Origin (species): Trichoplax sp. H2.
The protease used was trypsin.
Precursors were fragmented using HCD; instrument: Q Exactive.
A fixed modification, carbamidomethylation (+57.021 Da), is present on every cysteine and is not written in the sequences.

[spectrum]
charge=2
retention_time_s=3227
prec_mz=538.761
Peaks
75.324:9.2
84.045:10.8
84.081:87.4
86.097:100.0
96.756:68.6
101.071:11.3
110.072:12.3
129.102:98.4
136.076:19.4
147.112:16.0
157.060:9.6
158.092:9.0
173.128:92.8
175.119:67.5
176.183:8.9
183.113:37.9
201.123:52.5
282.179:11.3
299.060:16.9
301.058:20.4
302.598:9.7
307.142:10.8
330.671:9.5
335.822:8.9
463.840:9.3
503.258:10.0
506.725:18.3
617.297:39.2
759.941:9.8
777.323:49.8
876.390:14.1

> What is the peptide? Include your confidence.
VTVCNVNDR
Match probability: 99%
Not ruled out: none

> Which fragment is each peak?
175.119,y1
503.258,y4
617.297,y5
777.323,y6
876.390,y7
201.123,b2
158.092,y1-17
183.113,b2-18
282.179,b3-18
173.128,a2

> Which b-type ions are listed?
b2.

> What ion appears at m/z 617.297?
The m/z 617.297 peak is y5, meaning the last 5 residues (NVNDR), charge 1+.